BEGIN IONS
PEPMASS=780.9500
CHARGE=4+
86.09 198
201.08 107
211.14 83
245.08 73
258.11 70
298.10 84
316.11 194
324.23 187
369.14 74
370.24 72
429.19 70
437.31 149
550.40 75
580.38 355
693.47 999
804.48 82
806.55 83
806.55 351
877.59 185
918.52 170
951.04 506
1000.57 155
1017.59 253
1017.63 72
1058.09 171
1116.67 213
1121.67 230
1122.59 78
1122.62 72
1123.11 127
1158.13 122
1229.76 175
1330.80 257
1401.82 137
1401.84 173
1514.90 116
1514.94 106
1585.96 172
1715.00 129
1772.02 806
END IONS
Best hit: AGKPLLIIAEDVEGEALATLVVNTMRGIVK
How sure: firm
PTMs: none
Formula: C139H242N36O42S
Error: +2.6 ppm
Share of listed intensity explained: 74%
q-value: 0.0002
Protein match: Chaperonin GroEL (groEL, P0A6F7)
Residues: 243-272
Protein's organism: Escherichia coli
Precursor neutral mass: 3119.771 Da
Order taken from the database: A1-L6, T24-K30
Ions assigned: 804.48 y7+, 918.52 y8+, 1017.59 y9+, 1116.67 y10+, 1229.76 y11+, 1330.80 y12+, 1401.82 y13+, 1514.90 y14+, 1585.96 y15+, 1715.00 y16+, 1772.02 y17+, 951.04 y18++, 1000.57 y19++, 1058.09 y20++, 1122.59 y21++, 1158.13 y22++, 580.38 b6+, 693.47 b7+, 806.55 b8+, 877.59 b9+, 1121.67 b11+, 211.14 internal PL, 324.23 internal PLL, 550.40 internal PLLII

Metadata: The sample was obtained from Escherichia coli. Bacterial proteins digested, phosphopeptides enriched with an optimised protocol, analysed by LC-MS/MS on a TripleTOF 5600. Experimental condition: extract: phosphopeptide enrichment. Proteins were proteolysed with trypsin. Data were collected on TripleTOF 5600.